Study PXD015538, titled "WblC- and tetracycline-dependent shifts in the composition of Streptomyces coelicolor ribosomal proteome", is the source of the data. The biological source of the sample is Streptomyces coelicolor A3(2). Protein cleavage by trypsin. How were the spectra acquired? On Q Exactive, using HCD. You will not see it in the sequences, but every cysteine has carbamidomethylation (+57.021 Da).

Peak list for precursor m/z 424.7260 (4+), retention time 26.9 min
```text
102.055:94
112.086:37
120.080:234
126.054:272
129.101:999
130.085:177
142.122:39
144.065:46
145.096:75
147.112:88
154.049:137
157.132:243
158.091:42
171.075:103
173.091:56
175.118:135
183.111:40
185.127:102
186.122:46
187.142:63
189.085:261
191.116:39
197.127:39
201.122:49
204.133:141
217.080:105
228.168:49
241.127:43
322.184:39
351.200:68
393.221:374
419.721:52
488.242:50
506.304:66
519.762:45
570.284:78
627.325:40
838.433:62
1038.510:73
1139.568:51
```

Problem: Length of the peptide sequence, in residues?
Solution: 15 residues.

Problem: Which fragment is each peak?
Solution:
mz,ion
147.112,y1 +K
204.133,y2 +G
351.200,y3 +F
838.433,y7
419.721,y7(2+)
1038.510,y9 +AE
519.762,y9(2+)
1139.568,y10 +T
570.284,y10(2+)
217.080,b2 +SE
129.101,y1-H2O
130.085,y1-NH3
186.122,y2-H2O
189.085,a2
488.242,internal-ETRT
102.055,imm(E)
112.086,imm(R-NH3)
120.080,imm(F)

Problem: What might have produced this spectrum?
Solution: SEVKLTAETRTEFGK
Chance of being right: 99%

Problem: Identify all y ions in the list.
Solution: y1, y2, y3, y7, y9 and y10.